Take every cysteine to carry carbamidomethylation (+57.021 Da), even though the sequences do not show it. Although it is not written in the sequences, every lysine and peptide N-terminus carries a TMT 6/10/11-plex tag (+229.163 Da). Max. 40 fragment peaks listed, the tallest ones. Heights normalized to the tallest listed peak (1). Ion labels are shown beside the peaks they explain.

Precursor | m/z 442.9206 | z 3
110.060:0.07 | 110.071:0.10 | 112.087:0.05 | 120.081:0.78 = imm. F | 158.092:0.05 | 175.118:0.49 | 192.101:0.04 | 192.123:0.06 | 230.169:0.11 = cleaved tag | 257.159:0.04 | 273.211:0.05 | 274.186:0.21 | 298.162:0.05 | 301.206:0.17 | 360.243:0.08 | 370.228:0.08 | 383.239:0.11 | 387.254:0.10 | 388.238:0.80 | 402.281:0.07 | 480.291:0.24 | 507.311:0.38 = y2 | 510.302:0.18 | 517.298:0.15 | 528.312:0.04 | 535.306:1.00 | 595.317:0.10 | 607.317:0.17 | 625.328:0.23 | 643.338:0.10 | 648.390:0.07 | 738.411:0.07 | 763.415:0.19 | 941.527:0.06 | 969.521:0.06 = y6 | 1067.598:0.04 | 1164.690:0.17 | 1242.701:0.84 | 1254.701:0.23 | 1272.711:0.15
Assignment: QFSDIMK
P(correct): 0.85
Lower-ranked matches: other [0.15]
Chemical formula: C54[13C]8H101N11[15N]2O16S | Error: -1.5 ppm | Intensity explained: 17% | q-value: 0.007 | Protein: EF-hand domain-containing protein (NEMVEDRAFT_v1g184535, A7S1I1) | Residues: 207-213 | Protein's organism: Nematostella vectensis | Precursor neutral mass: 1325.740 Da

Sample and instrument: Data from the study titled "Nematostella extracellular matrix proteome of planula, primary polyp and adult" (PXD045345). The biological material was derived from Nematostella vectensis. Recorded for this sample: material: decellularized mesoglea (extracellular matrix). Digestion was done with trypsin. Which instrument? Q Exactive.